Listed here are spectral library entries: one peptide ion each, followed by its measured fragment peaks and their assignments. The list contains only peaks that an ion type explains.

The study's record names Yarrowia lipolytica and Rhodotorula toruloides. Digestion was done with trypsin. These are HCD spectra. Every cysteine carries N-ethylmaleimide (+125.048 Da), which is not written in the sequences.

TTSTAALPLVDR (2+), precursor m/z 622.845
mass = 112.086; intensity = 6; label = R-NH3 immonium,
mass = 175.105; intensity = 14; label = a2,
mass = 175.119; intensity = 16; label = y1,
mass = 185.091; intensity = 9; label = b2-H2O,
mass = 203.101; intensity = 21; label = b2,
mass = 272.124; intensity = 9; label = b3-H2O,
mass = 515.244; intensity = 11; label = b6-H2O,
mass = 599.350; intensity = 100; label = y5,
mass = 712.433; intensity = 35; label = y6,
mass = 783.471; intensity = 84; label = y7,
mass = 854.508; intensity = 42; label = y8,
mass = 1042.589; intensity = 68; label = y10
Match confidence: 99%

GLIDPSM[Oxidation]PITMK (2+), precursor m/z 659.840
mass = 129.102; intensity = 5; label = y1-H2O,
mass = 143.117; intensity = 38; label = a2,
mass = 147.112; intensity = 9; label = y1,
mass = 171.112; intensity = 21; label = b2,
mass = 201.123; intensity = 9; label = int ID-CO,
mass = 213.085; intensity = 3; label = int DP,
mass = 215.138; intensity = 5; label = int IT,
mass = 229.118; intensity = 19; label = int ID,
mass = 284.197; intensity = 9; label = b3,
mass = 346.179; intensity = 4; label = int ITM,
mass = 379.201; intensity = 8; label = y3,
mass = 399.224; intensity = 10; label = b4,
mass = 428.735; intensity = 6; label = y8-CH4SO^2+,
mass = 451.726; intensity = 6; label = y8-H2O^2+,
mass = 460.732; intensity = 64; label = y8^2+,
mass = 518.246; intensity = 15; label = y9^2+,
mass = 589.338; intensity = 31; label = y5,
mass = 672.375; intensity = 3; label = y6-CH4SO,
mass = 736.373; intensity = 5; label = y6,
mass = 759.404; intensity = 5; label = y7-CH4SO,
mass = 823.405; intensity = 9; label = y7,
mass = 856.460; intensity = 34; label = y8-CH4SO,
mass = 920.457; intensity = 100; label = y8,
mass = 971.485; intensity = 17; label = y9-CH4SO,
mass = 1035.486; intensity = 61; label = y9,
mass = 1084.568; intensity = 7; label = y10-CH4SO,
mass = 1148.562; intensity = 10; label = y10
Match confidence: 99%